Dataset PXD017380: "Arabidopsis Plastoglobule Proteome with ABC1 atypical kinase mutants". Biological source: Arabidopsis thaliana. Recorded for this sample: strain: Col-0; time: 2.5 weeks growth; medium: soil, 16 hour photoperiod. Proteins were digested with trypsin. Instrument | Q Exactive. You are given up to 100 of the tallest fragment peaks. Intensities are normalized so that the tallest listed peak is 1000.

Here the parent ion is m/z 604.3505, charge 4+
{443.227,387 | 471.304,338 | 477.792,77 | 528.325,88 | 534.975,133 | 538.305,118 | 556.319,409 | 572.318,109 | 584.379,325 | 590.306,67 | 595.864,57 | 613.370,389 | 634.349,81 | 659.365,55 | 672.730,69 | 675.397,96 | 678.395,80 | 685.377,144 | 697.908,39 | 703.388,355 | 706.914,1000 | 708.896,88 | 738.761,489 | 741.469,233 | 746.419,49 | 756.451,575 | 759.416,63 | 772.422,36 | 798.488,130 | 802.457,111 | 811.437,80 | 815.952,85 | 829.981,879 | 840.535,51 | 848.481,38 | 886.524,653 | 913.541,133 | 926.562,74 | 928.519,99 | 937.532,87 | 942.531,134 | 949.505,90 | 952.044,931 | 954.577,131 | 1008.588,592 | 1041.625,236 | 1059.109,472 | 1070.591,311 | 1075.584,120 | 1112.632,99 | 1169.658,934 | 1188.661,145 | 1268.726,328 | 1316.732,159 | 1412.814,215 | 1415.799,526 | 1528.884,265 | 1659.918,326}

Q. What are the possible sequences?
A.
1) SIPTIMIFVGGEKKDTIIGAVPK	99%

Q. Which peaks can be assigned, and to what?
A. 584.379 -> y6 | 913.541 -> y9 | 1041.625 -> y10 | 678.395 -> y13²⁺ | 1412.814 -> y14 | 706.914 -> y14²⁺ | 756.451 -> y15²⁺ | 829.981 -> y16²⁺ | 886.524 -> y17²⁺ | 952.044 -> y18²⁺ | 1008.588 -> y19²⁺ | 672.730 -> y19³⁺ | 1059.109 -> y20²⁺ | 738.761 -> y21³⁺ | 697.908 -> y14-H2O²⁺ | 556.319 -> int. PTIMI | 703.388 -> int. PTIMIF